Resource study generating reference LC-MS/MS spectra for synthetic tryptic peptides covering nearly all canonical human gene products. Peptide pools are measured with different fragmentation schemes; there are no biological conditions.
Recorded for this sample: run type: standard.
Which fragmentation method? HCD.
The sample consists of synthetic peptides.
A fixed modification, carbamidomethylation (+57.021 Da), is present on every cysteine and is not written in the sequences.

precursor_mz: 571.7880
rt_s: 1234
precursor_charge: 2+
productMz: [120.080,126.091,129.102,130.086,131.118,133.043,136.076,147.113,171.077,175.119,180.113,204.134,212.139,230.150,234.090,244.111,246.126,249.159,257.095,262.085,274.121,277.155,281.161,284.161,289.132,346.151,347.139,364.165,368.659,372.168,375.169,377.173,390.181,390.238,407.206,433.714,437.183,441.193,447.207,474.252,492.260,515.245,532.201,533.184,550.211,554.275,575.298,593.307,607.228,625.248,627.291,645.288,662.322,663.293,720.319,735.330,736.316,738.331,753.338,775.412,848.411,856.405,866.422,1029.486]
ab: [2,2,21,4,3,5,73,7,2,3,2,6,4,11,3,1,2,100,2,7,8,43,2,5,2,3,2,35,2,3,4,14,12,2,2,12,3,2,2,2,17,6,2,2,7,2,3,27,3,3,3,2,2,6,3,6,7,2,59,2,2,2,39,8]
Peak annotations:
| m/z | ion |
|---|---|
| 147.113 | y1 +K |
| 204.134 | y2 +G |
| 364.165 | y3 +C |
| 492.260 | y4 +K |
| 593.307 | y5 +T |
| 753.338 | y6 +C |
| 377.173 | y6++ |
| 866.422 | y7 +I |
| 433.714 | y7++ |
| 1029.486 | y8 +Y |
| 515.245 | y8++ |
| 277.155 | b2 +LY |
| 390.238 | b3 +I |
| 129.102 | y1-H2O |
| 130.086 | y1-NH3 |
| 347.139 | y3-NH3 |
| 474.252 | y4-H2O |
| 575.298 | y5-H2O |
| 735.330 | y6-H2O |
| 736.316 | y6-NH3 |
| 368.659 | y6-NH3++ |
| 848.411 | y7-H2O |
| 249.159 | a2 |
| 212.139 | int TK-H2O |
| 230.150 | int TK |
| 234.090 | int CT-CO |
| 246.126 | int IC-CO |
| 262.085 | int CT |
| 274.121 | int IC |
| 289.132 | int KC |
| 372.168 | int CTK-H2O |
| 375.169 | int ICT |
| 390.181 | int CTK |
| 437.183 | int YIC |
| 550.211 | int CTKC |
| 133.043 | imm C(cam) |
| 136.076 | imm Y |
Candidates, best first:
1. LYICTKCGK	99%
Modifications: only the fixed ones
Molecular formula: C49H83N13O14S2
Precursor error: -0.8 ppm
Stretches of unproven order: none